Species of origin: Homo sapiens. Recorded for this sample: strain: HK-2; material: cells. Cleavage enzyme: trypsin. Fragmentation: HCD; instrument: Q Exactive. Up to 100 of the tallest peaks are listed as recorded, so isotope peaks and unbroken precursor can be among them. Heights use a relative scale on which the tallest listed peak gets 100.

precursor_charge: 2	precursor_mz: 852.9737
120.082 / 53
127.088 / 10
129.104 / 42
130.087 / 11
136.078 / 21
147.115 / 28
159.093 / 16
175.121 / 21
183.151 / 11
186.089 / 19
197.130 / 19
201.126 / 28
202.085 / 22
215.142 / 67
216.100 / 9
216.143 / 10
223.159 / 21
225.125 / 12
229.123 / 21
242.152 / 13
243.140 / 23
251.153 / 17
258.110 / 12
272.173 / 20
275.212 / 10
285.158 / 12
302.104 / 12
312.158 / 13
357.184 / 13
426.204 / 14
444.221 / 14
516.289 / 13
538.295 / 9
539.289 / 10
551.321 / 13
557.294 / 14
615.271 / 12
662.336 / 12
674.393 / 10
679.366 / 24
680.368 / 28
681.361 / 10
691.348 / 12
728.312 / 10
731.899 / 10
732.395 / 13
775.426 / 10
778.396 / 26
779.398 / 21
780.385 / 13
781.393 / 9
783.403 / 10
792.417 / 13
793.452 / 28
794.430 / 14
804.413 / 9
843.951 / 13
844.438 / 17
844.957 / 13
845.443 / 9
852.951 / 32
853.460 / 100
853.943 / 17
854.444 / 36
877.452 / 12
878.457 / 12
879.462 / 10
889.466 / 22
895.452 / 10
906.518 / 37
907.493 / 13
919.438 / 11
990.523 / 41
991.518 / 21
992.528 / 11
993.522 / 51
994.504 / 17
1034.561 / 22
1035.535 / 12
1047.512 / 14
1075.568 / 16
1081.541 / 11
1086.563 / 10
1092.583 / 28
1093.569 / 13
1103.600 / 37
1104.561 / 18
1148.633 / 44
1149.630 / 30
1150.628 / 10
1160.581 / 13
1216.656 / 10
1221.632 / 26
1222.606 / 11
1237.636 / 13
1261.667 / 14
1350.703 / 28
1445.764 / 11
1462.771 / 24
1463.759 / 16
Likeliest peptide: EISNLNQLIEEFKK - 99%
Error: +13.7 ppm
Backbone bonds with an ion: 8 of 13
Species: Homo sapiens
Precursor neutral mass: 1703.933 Da
Peak assignments: 120.08 immonium F, 129.10 y1-H2O, 130.09 y1-NH3, 147.12 y1, 215.14 a2, 216.14 a2 iso1, 225.13 b2-H2O, 275.21 y2, 312.16 b3-H2O, 426.20 b4-H2O, 539.29 b5-H2O, 551.32 y4, 557.29 b5, 679.37 y11-H2O(2+), 680.37 y5, 731.90 y12(2+), 732.40 y12(2+) iso1, 775.43 y6-H2O, 793.45 y6, 843.95 precursor-H2O(2+), 844.44 precursor-NH3(2+), 895.45 b8-NH3, 906.52 y7, 1148.63 y9, 1149.63 y9 iso1, 1150.63 y9 iso2, 1445.76 y12-NH3, 1462.77 y12